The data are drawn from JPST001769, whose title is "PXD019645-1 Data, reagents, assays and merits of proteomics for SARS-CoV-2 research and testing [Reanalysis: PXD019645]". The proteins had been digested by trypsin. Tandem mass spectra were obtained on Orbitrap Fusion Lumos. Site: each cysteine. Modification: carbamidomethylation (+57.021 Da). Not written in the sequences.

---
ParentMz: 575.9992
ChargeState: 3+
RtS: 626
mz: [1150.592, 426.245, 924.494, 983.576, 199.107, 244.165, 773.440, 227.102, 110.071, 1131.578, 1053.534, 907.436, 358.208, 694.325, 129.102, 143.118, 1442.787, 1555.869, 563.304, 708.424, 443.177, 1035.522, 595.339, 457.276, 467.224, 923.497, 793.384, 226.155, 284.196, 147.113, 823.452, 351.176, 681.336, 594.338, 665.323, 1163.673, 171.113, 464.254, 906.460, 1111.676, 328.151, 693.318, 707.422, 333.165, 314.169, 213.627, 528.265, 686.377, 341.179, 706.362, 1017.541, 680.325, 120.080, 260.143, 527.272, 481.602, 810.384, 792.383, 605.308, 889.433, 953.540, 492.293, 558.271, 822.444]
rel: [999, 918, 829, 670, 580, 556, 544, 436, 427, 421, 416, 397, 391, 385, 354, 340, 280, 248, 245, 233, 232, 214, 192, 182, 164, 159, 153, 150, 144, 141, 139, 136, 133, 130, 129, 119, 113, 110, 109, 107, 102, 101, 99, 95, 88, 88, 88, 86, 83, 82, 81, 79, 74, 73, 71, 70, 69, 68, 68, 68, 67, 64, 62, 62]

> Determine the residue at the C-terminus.
Arginine, i.e. R.

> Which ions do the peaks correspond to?
426.25: y4
213.63: y4(2+)
563.30: y5
773.44: y7
983.58: y9
492.29: y9(2+)
1111.68: y10
686.38: y12(2+)
1442.79: y13
481.60: y13(3+)
1555.87: y14
171.11: b2
284.20: b3
953.54: b9
1163.67: b11
822.44: b8-H2O
143.12: a2
314.17: int(LAE)
110.07: imm(H)

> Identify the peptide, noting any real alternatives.
  GILAEMKPLPLHPPGR | firm, 99%